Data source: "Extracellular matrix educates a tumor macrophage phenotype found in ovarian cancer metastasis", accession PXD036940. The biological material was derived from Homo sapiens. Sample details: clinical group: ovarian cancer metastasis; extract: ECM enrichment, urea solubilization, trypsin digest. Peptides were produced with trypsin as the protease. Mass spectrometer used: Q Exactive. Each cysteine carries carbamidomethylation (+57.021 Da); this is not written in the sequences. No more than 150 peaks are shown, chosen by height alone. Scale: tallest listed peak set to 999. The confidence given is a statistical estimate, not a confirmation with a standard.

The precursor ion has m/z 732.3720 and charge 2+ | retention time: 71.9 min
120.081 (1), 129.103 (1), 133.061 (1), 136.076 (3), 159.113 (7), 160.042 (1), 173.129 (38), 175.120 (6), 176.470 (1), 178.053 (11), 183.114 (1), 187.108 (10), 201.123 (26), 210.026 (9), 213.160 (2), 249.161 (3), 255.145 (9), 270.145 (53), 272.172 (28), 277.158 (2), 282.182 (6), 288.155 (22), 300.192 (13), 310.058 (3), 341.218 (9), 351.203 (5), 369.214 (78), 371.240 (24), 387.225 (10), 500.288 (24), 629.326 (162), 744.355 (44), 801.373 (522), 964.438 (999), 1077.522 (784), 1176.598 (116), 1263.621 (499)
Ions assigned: 175.120: y1 +R, 272.172: y2 +P, 371.240: y3 +V, 500.288: y4 +E, 629.326: y5 +E, 744.355: y6 +D, 801.373: y7 +G, 964.438: y8 +Y, 1077.522: y9 +L, 1176.598: y10 +V, 1263.621: y11 +S, 201.123: b2 +SI, 288.155: b3 +S, 387.225: b4 +V, 255.145: y2-NH3, 183.114: b2-H2O, 270.145: b3-H2O, 369.214: b4-H2O, 173.129: a2, 159.113: internal SV-CO, 187.108: internal SV, 213.160: internal VL, 282.182: internal ISV-H2O, 300.192: internal ISV, 136.076: imm Y
Call: SISVLYGDEEVPR
Estimated confidence: 99%
Modified residues: none; Monoisotopic mass: 1462.7304 Da; Precursor error: -0.6 ppm; Intensity explained: 99%; Source protein: Filamin-A (FLNA, P21333); Location: 1520-1532; Stretches of unproven order: S1-I2